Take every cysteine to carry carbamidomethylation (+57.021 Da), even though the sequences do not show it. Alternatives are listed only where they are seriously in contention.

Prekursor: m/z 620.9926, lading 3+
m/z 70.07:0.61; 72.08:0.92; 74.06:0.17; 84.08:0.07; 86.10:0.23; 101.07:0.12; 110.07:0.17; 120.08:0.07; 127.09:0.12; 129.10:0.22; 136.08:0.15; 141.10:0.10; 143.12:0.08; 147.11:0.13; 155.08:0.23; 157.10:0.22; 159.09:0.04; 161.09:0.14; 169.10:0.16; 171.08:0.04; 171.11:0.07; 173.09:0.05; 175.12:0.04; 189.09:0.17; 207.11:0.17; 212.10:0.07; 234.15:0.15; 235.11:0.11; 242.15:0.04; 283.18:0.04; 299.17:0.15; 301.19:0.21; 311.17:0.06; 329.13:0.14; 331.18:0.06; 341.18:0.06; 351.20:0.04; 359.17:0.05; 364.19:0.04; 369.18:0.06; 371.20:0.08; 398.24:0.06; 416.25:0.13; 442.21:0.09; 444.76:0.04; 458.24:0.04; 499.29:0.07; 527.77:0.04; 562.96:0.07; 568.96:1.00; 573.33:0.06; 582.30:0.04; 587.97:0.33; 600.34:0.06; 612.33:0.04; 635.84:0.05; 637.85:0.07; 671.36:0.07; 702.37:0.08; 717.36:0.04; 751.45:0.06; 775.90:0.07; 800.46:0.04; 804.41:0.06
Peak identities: 147.11 is y1 +K; 74.06 is y1^2+; 234.15 is y2 +S; 371.20 is y3 +H; 751.45 is y7; 444.76 is y8^2+ +H; 573.33 is y11^2+ +GVT; 637.85 is y12^2+ +E; 702.37 is y13^2+ +E; 775.90 is y14^2+ +F; 804.41 is y15^2+ +G; 568.96 is y16^3+ +P; 587.97 is y17^3+ +G; 157.10 is b2 +VG; 311.17 is b4 +PG; 458.24 is b5 +F; 129.10 is a2; 283.18 is a4; 127.09 is internal GP-CO; 155.08 is internal GP; 212.10 is internal GPG; 359.17 is internal GPGF; 70.07 is imm. P; 72.08 is imm. V; 84.08 is imm. K-NH3; 86.10 is imm. L/I; 110.07 is imm. H; 120.08 is imm. F
Possible peptides:
  VGPGFEEGVTHGPLIHSK	very strong
Elemental formula: C84H129N23O25; Explained intensity: 64%; Species: Cryptococcus neoformans
Probably mixed in: VAQVQWDPATK, 2+, precursor 621.83. Ions: 171.11 is b2; 299.17 is b3; 398.24 is b4; 416.25 is y4; 717.36 is y6

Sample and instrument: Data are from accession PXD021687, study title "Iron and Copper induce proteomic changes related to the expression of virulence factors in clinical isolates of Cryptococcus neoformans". This one is from Cryptococcus neoformans VNI. Experimental condition: strain: clinical isolate 2807 (VNI); material: cytoplasmic protein extract of yeast cells; medium: minimal medium. The proteins had been digested by trypsin. The instrument used was Q Exactive HF.